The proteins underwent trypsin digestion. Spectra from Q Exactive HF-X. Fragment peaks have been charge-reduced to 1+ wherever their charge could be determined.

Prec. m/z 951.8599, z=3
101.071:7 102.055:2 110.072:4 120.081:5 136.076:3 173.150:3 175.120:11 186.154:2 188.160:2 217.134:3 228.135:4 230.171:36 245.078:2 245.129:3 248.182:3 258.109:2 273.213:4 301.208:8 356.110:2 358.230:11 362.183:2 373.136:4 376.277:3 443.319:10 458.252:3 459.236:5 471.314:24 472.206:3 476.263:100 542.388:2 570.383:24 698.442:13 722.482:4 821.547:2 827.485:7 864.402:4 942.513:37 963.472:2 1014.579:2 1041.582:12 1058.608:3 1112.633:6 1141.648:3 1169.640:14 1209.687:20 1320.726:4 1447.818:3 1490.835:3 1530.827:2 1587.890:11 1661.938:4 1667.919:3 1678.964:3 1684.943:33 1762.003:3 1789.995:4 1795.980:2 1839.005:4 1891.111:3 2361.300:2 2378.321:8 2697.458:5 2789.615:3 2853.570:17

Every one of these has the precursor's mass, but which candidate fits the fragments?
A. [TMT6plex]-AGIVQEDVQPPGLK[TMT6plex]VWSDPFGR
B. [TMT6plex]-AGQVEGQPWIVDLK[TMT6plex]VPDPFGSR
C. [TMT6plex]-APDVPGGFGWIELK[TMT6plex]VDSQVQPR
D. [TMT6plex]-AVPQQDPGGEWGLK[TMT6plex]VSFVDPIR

The answer is [TMT6plex]-AGIVQEDVQPPGLK[TMT6plex]VWSDPFGR, option A.

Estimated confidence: 0.99
Peak identities:
101.071 imm(Q)
102.055 imm(E)
120.081 imm(F)
175.120 y_1
217.134 internal PF-CO
228.135 internal VQ
230.171 tag ion
245.078 internal ED
245.129 internal PF
258.109 internal QE
273.213 a_1
301.208 b_1
358.230 b_2
362.183 y_3-NH3
373.136 internal QED
443.319 a_3
458.252 y_4-H2O
459.236 y_4-NH3
471.314 b_3
472.206 internal VQED
476.263 y_4
542.388 a_4
570.383 b_4
698.442 b_5
722.482 internal PPGLK[TMT6plex]
821.547 internal PPGLK[TMT6plex]V
827.485 b_6
864.402 y_7
942.513 b_7
963.472 y_8
1041.582 b_8
1141.648 a_9
1169.640 b_9
1320.726 y_9
1490.835 y_11
1587.890 y_12
1667.919 y_13-NH3
1684.943 y_13
1795.980 y_14-NH3
1891.111 b_14
2361.300 b_18-NH3
2378.321 b_18
2853.570 prec